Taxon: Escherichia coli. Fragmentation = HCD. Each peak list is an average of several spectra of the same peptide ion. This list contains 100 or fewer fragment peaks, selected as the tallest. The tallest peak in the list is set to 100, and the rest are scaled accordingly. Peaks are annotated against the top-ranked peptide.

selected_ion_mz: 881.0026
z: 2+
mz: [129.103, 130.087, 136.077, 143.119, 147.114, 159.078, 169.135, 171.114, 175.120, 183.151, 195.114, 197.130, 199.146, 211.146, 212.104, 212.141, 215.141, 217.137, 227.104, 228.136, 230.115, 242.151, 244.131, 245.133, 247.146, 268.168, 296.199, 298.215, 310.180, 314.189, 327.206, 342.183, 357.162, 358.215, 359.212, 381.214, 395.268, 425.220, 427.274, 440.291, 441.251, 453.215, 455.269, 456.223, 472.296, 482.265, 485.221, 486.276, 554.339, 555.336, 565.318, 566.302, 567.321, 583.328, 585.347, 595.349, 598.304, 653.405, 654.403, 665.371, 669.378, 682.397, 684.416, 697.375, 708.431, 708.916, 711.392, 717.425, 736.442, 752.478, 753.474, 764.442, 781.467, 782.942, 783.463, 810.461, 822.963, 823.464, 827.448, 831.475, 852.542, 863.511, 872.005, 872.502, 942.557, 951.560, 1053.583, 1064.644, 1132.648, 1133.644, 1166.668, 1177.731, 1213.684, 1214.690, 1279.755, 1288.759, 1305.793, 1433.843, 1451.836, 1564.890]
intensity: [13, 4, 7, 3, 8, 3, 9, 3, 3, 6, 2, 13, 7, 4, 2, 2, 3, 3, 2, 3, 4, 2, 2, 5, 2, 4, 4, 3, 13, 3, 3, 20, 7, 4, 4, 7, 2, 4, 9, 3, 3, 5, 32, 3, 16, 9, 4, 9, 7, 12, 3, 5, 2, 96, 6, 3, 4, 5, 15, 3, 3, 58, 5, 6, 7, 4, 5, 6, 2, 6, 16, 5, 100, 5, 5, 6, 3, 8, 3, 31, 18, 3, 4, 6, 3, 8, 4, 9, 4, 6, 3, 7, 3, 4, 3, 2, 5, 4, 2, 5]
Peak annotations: 147.114 (y(1)), 310.180 (y(2)), 381.214 (y(3)), 482.265 (y(4)), 595.349 (y(5)), 708.431 (y(6)), 823.464 (y(7)), 951.560 (y(8)), 1064.644 (y(9)), 1177.731 (y(10)), 1305.793 (y(11)), 1433.843 (y(12)), 717.425 (y(12)^2+), 1564.890 (y(13)), 782.942 (y(13)^2+), 831.475 (y(14)^2+), 197.130 (b(2)), 697.375 (b(6)), 810.461 (b(7)), 1053.583 (b(9)), 1166.668 (b(10)), 1279.755 (b(11)), 1451.836 (b(13)), 129.103 (y(1)-H2O), 130.087 (y(1)-NH3), 1288.759 (y(11)-NH3), 708.916 (y(12)-NH3^2+), 822.963 (y(14)-NH3^2+), 682.397 (b(12)-NH3^2+), 169.135 (a(2)), 669.378 (a(6)), 872.005 (p-H2O^2+), 872.502 (p-NH3^2+), 357.162 (internal PMQ), 485.221 (internal PMQQ), 598.304 (internal PMQQL), 711.392 (internal PMQQLL), 136.077 (immonium Y)
Ranked matches:
1. VPMQQLLKDLLTAYK | 99%
PTMs: none | Chemical formula: C81H137N19O22S | Matched intensity: 37% | Backbone bonds with an ion: 14 of 14